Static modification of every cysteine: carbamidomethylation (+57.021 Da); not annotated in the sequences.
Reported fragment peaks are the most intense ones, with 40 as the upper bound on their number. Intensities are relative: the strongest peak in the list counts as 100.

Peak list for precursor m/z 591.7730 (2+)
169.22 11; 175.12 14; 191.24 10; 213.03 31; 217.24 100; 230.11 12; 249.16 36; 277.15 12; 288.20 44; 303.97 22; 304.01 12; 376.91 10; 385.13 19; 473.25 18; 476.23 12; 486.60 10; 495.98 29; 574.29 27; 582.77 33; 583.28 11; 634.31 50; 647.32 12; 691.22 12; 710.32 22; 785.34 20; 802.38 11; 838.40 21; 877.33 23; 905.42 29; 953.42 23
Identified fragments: 175.12 = y1 +R, 288.20 = y2 +L, 634.31 = y6, 838.40 = y8 +GF, 953.42 = y9 +D, 230.11 = b2 +QT, 385.13 = b4-NH3, 877.33 = b9-H2O, 582.77 = parent-H2O(2+)
Interpretation: QTDGFSGSDLR, 99%
Modifications: none; Molecular formula: C48H75N15O20; Mass error: +0.1 ppm; Intensity explained: 34%; Bond coverage: 5 of 10; Species: Danio rerio; Measured neutral mass: 1181.531 Da

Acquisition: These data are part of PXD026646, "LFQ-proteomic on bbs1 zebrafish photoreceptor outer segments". This sample is of Danio rerio origin. Conditions of this sample: material: photoreceptor outer segments (retina); genotype: wild type sibling; time: adult, 5 months; extract: sucrose gradient enriched outer segments. The proteins had been digested by trypsin. Fragmentation: HCD; instrument: Q Exactive HF.